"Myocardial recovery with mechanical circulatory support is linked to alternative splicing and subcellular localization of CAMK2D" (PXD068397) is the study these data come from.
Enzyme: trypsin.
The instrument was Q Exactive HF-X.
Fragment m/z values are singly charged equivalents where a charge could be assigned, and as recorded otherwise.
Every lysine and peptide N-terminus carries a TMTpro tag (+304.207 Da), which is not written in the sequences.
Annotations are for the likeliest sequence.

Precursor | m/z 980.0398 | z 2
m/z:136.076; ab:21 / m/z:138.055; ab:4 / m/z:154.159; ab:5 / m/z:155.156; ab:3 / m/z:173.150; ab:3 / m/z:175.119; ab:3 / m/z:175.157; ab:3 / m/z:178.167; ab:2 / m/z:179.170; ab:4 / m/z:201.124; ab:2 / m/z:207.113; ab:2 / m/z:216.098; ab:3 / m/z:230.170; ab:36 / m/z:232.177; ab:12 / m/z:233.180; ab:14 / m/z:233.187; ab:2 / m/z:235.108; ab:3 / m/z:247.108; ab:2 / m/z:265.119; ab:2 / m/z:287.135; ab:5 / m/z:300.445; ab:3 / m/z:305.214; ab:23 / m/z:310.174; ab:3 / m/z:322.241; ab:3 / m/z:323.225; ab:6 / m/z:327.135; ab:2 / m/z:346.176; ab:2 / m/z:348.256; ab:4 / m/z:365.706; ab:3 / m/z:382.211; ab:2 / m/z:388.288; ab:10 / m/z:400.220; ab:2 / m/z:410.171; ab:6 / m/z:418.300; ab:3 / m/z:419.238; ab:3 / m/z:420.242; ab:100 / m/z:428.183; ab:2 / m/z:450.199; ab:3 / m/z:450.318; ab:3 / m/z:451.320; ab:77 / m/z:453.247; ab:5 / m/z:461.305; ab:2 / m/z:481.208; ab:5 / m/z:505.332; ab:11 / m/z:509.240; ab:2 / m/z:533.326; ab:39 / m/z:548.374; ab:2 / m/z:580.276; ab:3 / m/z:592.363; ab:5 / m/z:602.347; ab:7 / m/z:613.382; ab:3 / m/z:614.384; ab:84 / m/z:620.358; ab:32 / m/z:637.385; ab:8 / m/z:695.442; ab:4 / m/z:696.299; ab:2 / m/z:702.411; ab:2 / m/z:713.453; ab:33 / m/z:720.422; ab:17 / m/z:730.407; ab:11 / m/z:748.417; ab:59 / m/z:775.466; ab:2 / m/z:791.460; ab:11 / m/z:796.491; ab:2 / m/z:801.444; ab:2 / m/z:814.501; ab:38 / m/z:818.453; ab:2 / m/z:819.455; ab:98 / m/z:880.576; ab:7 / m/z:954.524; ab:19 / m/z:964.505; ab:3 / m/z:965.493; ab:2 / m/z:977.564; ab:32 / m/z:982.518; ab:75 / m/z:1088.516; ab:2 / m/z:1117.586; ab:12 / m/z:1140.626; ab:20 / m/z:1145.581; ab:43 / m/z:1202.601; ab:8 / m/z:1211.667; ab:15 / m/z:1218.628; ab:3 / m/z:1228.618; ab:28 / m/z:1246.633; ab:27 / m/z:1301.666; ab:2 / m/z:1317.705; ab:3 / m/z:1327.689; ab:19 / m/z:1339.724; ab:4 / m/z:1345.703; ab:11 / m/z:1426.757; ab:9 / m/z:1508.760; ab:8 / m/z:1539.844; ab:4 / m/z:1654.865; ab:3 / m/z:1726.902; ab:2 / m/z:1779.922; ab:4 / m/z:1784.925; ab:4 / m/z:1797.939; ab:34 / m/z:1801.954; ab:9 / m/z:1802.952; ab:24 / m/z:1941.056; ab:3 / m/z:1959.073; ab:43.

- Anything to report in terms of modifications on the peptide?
  None to report.

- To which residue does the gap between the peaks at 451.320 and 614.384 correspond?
  Between the peaks lies a gap of 163.064, matching tyrosine (Y), for which the residue mass is 163.063.

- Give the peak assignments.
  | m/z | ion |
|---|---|
| 420.242 | b(1) |
| 819.455 | b(5) |
| 614.384 | y(2) |
| 451.320 | y(1) |
| 982.518 | b(6) |
| 748.417 | b(4) |
| 1145.581 | b(7) |
| 1959.073 | precursor |
| 533.326 | b(2) |
| 814.501 | y(4) |
| 713.453 | y(3) |
| 977.564 | y(5) |
| 620.358 | b(3) |
| 1228.618 | b(8)-H2O |
| 1246.633 | b(8) |
| 305.214 | whole tag |
| 136.076 | Imm-Y |
| 1140.626 | y(6) |
| 1327.689 | b(9)-H2O |
| 954.524 | a(6) |
| 720.422 | a(4) |
| 1211.667 | y(7) |
| 1117.586 | a(7) |
| 730.407 | b(4)-H2O |
| 791.460 | a(5) |
| 1345.703 | b(9) |
| 505.332 | a(2) |
| 1426.757 | y(9) |
| 1508.760 | b(10) |
| 602.347 | b(3)-H2O |
| 410.171 | int. YYT-H2O |
| 287.135 | int. SQA |
| 592.363 | a(3) |
| 1339.724 | y(8) |
| 695.442 | y(3)-H2O |
| 1539.844 | y(10) |
| 1218.628 | a(8) |
| 216.098 | int. SQ |
| 964.505 | b(6)-H2O |
| 450.199 | int. SQAY |
| 235.108 | int. AY |
| 1317.705 | a(9) |
| 428.183 | int. YYT |
| 201.124 | int. IS |
| 327.135 | int. YY |
| 265.119 | int. YT |
| 801.444 | b(5)-H2O |
| 965.493 | b(6)-NH3 |
| 796.491 | y(4)-H2O |
| 207.113 | int. AY-CO |
| 400.220 | int. ISQA |
| 247.108 | int. YT-H2O |

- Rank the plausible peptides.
  DISQAYYTVYK, secure, 99%